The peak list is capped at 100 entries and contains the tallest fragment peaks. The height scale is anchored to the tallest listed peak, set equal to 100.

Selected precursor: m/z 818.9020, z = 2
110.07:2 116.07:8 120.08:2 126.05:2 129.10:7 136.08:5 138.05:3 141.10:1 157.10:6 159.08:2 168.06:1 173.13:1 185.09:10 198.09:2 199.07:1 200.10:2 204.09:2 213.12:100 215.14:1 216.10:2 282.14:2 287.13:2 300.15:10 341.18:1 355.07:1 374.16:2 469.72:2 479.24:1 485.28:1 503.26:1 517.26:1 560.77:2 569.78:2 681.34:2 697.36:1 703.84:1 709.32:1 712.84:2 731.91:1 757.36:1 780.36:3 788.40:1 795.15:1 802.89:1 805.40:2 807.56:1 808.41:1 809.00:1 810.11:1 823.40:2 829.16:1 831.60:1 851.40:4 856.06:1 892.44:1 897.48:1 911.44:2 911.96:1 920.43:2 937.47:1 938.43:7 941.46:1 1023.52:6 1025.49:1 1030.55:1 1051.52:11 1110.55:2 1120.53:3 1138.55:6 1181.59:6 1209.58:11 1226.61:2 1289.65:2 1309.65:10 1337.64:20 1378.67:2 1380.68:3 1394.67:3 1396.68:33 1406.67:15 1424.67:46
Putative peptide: YPREYAASISAQSPP (confident, 99%)
Formula: C73H109N19O24; Precursor mass error: +0.1 ppm; Bonds covered: 10 of 14; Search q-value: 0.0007; Taxon: Homo sapiens; Residues whose order the peaks leave open: Y1-Y5
Annotation: {"116.07": "y1", "136.08": "imm(Y)", "157.10": "int. SP-CO", "159.08": "int. AS", "185.09": "int. SP", "198.09": "int. QS-H2O", "200.10": "int. AQ", "213.12": "y2", "216.10": "int. QS", "282.14": "y3-H2O", "287.13": "int. SAQ", "300.15": "y3", "374.16": "int. SAQS", "469.72": "b8^2", "517.26": "b9-H2O^2", "560.77": "b10-H2O^2", "569.78": "b10^2", "681.34": "a5", "703.84": "b13-H2O^2", "709.32": "b5", "712.84": "b13^2", "780.36": "b6", "823.40": "a7", "851.40": "b7", "911.44": "y10-NH3", "920.43": "b8-H2O", "938.43": "b8", "1023.52": "a9", "1051.52": "b9", "1110.55": "a10", "1120.53": "b10-H2O", "1138.55": "b10", "1181.59": "a11", "1209.58": "b11", "1309.65": "a12", "1337.64": "b12", "1396.68": "a13", "1406.67": "b13-H2O", "1424.67": "b13"}

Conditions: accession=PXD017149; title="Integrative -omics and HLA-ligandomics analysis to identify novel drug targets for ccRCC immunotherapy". Material from Homo sapiens was analysed. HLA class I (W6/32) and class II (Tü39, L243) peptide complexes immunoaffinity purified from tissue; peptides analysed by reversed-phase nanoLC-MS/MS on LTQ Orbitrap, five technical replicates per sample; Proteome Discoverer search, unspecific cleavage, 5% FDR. Conditions of this sample: material: tumor tissue; clinical group: clear cell renal cell carcinoma; extract: HLA class II peptides (Tü39 and L243 immunoprecipitation). Digestion protocol: none (no protease). Which instrument and fragmentation? LTQ Orbitrap and HCD.